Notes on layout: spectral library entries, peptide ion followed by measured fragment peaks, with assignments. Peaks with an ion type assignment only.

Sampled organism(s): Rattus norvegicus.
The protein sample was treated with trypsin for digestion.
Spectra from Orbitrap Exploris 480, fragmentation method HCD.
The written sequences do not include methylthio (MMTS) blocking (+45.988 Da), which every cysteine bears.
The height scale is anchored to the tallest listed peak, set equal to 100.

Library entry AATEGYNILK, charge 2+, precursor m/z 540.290
707.409   100% [y6]
937.498   48% [y8]
115.087   48% [a2]
143.081   48% [b2]
836.450   47% [y7]
203.103   28% [internal-TE-CO]
147.113   25% [y1]
231.097   24% [internal-TE]
495.766   21% [y9-H2O++]
213.087   20% [internal-TE-H2O]
244.129   17% [b3]
260.196   14% [y2]
460.248   14% [y8-H2O++]
531.285   13% [p-H2O++]
130.086   11% [y1-NH3]
226.119   10% [b3-H2O]
129.102   10% [y1-H2O]
335.136   9% [internal-GYN]
448.219   9% [internal-GYNI]
818.434   9% [y7-H2O]
487.326   8% [y4]
469.253   7% [y8++]
355.162   6% [b4-H2O]
173.092   6% [internal-AT]
1008.537   6% [y9]
136.076   6% [imm. Y]
373.282   5% [y3]
145.097   4% [internal-AT-CO]
155.081   4% [internal-AT-H2O]
Certainty: 99%

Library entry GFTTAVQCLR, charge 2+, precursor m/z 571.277
120.081   100% [imm. F]
735.363   89% [y6]
664.327   85% [y5]
177.102   83% [a2]
836.410   72% [y7]
937.460   60% [y8]
565.257   49% [y4]
205.097   39% [b2]
171.113   32% [internal-AV]
185.092   26% [internal-TT-H2O]
175.122   20% [y1]
437.201   17% [y3]
143.118   17% [internal-AV-CO]
272.159   16% [internal-TAV]
306.144   16% [b3]
228.135   13% [internal-VQ]
288.134   13% [b3-H2O]
389.180   12% [b4-H2O]
460.225   12% [b5-H2O]
200.139   12% [internal-VQ-CO]
203.103   9% [internal-TT]
Certainty: 99%

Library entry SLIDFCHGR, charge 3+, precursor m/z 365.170
173.128   100% [a2]
780.290   45% [y6]
390.648   26% [y6++]
665.260   24% [y5]
201.124   21% [b2]
120.081   21% [imm. F]
333.136   21% [y5++]
518.197   21% [y4]
369.201   16% [y3]
110.071   14% [imm. H]
232.141   11% [y2]
447.190   10% [y7++]
229.119   9% [internal-ID]
175.120   8% [y1]
259.602   7% [y4++]
185.103   5% [y3++]
112.088   3% [imm. R-NH3]
Certainty: 99%